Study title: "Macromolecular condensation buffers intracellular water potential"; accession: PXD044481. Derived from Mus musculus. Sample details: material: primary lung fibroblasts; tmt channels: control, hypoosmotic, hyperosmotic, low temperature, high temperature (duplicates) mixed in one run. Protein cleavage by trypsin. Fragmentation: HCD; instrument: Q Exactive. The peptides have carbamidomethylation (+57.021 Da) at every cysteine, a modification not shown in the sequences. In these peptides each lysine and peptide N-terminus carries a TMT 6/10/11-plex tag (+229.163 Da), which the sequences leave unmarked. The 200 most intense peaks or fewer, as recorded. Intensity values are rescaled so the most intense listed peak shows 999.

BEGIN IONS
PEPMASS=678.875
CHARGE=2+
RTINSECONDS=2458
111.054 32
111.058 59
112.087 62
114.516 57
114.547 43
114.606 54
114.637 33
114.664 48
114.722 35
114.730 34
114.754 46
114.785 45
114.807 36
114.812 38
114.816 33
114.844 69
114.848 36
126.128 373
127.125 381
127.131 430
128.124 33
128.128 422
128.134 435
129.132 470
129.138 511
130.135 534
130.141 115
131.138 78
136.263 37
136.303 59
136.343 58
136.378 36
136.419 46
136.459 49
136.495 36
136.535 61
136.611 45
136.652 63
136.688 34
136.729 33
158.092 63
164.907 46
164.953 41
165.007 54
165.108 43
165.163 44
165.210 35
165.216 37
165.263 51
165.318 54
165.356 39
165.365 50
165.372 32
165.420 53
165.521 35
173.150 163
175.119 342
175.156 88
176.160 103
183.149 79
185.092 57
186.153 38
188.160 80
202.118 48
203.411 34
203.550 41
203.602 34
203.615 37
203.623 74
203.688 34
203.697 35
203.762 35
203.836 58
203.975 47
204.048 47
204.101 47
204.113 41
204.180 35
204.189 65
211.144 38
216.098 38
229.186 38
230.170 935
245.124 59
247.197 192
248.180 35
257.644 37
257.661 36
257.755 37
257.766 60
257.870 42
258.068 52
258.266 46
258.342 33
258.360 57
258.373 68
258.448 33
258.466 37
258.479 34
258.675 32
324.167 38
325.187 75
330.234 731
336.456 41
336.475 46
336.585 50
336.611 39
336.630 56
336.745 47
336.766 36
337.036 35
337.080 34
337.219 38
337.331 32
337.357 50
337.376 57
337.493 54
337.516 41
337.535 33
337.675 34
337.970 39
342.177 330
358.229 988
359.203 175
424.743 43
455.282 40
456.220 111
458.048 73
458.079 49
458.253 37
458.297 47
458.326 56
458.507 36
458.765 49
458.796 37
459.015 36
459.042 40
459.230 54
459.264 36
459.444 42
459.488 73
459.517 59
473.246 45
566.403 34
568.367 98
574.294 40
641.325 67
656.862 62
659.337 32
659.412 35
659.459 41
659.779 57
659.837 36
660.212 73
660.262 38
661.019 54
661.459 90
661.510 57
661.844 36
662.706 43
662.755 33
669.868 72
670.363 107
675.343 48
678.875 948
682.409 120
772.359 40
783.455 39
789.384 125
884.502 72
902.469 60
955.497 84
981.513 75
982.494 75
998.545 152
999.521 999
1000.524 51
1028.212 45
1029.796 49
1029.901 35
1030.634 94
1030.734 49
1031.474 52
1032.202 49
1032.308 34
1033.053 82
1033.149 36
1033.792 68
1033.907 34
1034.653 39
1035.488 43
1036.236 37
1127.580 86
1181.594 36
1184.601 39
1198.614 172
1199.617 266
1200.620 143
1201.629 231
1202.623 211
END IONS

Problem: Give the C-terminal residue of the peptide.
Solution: Arginine, symbol R.

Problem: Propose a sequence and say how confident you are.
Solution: QPLNTTNPSR
Posterior probability: 99%
Lower-ranked matches: none

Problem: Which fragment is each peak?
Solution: 112.087 imm. R-17 | 126.128 tag reporter | 127.125 tag reporter | 127.131 tag reporter | 128.124 tag reporter | 128.128 tag reporter | 128.134 tag reporter | 129.132 tag reporter | 129.138 tag reporter | 130.135 tag reporter | 130.141 tag reporter | 131.138 tag reporter | 158.092 y1-17 | 175.119 y1 | 183.149 int. PL-28 | 185.092 int. PS | 211.144 int. PL | 216.098 int. NT | 230.170 cleaved tag | 245.124 y2-17 | 325.187 int. PLN | 330.234 a1 | 342.177 y3-17 | 358.229 b1 | 359.203 y3 | 455.282 b2 | 456.220 y4-17 | 473.246 y4 | 568.367 b3 | 574.294 y5 | 641.325 int. PLNTTN | 669.868 parent-18^2+ | 670.363 parent-17^2+ | 675.343 y6 | 678.875 parent^2+ | 682.409 b4 | 772.359 y7-17 | 783.455 b5 | 789.384 y7 | 884.502 b6 | 902.469 y8 | 981.513 b7-17 | 982.494 y9-17 | 998.545 b7 | 999.521 y9 | 1000.524 y9 isotope

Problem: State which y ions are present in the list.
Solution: y1, y3, y4, y5, y6, y7, y8 and y9.

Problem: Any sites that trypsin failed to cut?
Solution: No, none.

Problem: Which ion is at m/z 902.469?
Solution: The peak at m/z 902.469 belongs to y8, i.e. the last 8 residues (LNTTNPSR), charge 1+.

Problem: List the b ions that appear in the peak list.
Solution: b1, b2, b3, b4, b5, b6 and b7.